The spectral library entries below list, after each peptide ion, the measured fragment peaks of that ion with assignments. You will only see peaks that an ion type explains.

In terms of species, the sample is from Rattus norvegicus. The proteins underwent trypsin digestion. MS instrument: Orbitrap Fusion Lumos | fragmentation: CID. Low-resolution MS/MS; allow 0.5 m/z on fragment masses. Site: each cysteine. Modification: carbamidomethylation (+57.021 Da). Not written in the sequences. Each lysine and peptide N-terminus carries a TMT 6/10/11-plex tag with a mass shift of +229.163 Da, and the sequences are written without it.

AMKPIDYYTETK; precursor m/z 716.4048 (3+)
[
376.23 ; intensité 4.79 y1
395.33 ; intensité 7.01 b3 2+
477.30 ; intensité 8.99 y2
500.45 ; intensité 8.48 b5 2+
557.83 ; intensité 100.00 b6 2+
606.42 ; intensité 7.07 y3
639.60 ; intensité 19.93 b7 2+
707.43 ; intensité 17.81 y4
708.37 ; intensité 3.00 y4 M+1
710.57 ; intensité 14.21 prec-H2O 3+
789.48 ; intensité 2.60 b3
836.18 ; intensité 10.24 b10 2+
870.52 ; intensité 6.60 y5
871.51 ; intensité 3.40 y5 M+1
924.27 ; intensité 4.18 y11 2+
1033.57 ; intensité 38.45 y6
1034.63 ; intensité 17.82 y6 M+1
1148.57 ; intensité 3.83 y7
1358.71 ; intensité 5.39 y9
1359.69 ; intensité 2.84 y9 M+1
]
P(correct): 0.99

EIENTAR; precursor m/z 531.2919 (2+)
[
175.15 ; intensité 60.08 y1
359.18 ; intensité 58.60 b1
461.22 ; intensité 88.30 y4
472.34 ; intensité 50.81 b2
473.28 ; intensité 19.51 b2 M+1
590.21 ; intensité 20.00 y5
601.28 ; intensité 100.00 b3
703.42 ; intensité 51.01 y6
715.39 ; intensité 29.14 b4
816.39 ; intensité 46.67 b5
870.51 ; intensité 29.63 b6-NH3
887.44 ; intensité 46.06 b6
]
P(correct): 0.99